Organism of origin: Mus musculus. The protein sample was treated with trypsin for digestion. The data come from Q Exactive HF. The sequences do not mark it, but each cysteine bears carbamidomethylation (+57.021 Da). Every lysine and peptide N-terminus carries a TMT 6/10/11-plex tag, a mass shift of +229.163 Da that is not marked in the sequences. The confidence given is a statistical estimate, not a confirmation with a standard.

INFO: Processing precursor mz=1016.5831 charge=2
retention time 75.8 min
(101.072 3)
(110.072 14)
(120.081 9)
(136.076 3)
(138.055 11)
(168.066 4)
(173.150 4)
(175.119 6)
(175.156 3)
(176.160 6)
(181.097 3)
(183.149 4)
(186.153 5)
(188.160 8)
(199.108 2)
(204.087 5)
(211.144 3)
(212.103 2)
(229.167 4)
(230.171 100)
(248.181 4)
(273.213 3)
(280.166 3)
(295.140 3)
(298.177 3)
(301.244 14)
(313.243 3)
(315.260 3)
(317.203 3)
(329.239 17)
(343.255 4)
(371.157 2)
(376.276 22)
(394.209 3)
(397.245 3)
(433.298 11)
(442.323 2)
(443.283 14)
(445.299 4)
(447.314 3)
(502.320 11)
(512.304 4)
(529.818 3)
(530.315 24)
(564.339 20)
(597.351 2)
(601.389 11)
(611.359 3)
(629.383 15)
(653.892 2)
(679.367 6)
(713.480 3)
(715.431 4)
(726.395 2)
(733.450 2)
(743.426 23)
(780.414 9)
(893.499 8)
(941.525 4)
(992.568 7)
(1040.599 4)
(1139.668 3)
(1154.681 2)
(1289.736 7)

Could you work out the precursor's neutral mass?
2031.152 Da, from (m/z − 1.00728) × 2.

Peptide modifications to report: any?
No, none to report.

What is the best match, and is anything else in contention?
VNSVNPTVVLTDMGK
Probability: 0.99

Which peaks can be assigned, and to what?
181.097 = internal-PT-H2O, 199.108 = internal-PT, 212.103 = internal-NP, 230.171 = whole tag, 280.166 = internal-PTV-H2O, 298.177 = internal-PTV, 301.244 = a1, 329.239 = b1, 376.276 = y1, 397.245 = internal-PTVV, 433.298 = y2, 443.283 = b2, 502.320 = a3, 512.304 = b3-H2O, 530.315 = b3, 564.339 = y3, 601.389 = a4, 629.383 = b4, 679.367 = y4, 715.431 = a5, 726.395 = b5-NH3, 743.426 = b5, 780.414 = y5, 893.499 = y6, 941.525 = b7, 992.568 = y7, 1040.599 = b8, 1139.668 = b9, 1289.736 = y10

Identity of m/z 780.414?
The ion observed at m/z 780.414 is y5. It represents the last 5 residues (TDMGK), charge 1+.